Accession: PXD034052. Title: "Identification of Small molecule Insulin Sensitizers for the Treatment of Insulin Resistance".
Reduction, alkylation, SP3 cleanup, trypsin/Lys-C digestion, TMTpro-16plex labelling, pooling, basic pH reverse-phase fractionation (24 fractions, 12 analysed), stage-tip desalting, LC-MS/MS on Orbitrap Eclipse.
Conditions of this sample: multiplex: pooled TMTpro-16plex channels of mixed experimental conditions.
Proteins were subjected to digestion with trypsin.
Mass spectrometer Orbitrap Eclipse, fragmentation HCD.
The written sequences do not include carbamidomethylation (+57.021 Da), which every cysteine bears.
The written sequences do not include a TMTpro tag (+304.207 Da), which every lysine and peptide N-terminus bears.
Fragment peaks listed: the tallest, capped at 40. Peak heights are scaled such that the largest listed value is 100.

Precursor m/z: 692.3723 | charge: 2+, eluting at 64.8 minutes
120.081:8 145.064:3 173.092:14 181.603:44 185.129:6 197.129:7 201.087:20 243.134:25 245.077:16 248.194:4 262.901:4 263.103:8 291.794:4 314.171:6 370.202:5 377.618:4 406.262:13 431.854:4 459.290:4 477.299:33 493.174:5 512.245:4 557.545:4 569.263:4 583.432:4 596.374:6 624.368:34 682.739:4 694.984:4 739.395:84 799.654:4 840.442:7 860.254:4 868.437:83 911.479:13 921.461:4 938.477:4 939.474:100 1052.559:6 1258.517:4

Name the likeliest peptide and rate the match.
{"TAFDEAIAEL": "high, 99%"}

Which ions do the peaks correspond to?
b(1)	406.26
b(2)	477.30
b(3)	624.37
b(4)	739.40
b(5)	868.44
b(6)	939.47
b(7)	1052.56
y(2)-H2O	243.13
y(3)-H2O	314.17
b(2)-H2O	459.29
b(6)-H2O	921.46
a(3)	596.37
a(5)	840.44
a(6)	911.48
int EA-CO	173.09
int AI	185.13
int EA	201.09
int DE	245.08
int FD	263.10
imm. F	120.08

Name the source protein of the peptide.
14-3-3 protein beta/alpha (Ywhab, Q9CQV8), residues 196 to 205 (shared; other genes: 2).

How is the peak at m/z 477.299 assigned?
The m/z 477.299 peak is b(2), meaning the first 2 residues (TA), charge 1+.

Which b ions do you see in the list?
b1, b2, b3, b4, b5, b6 and b7.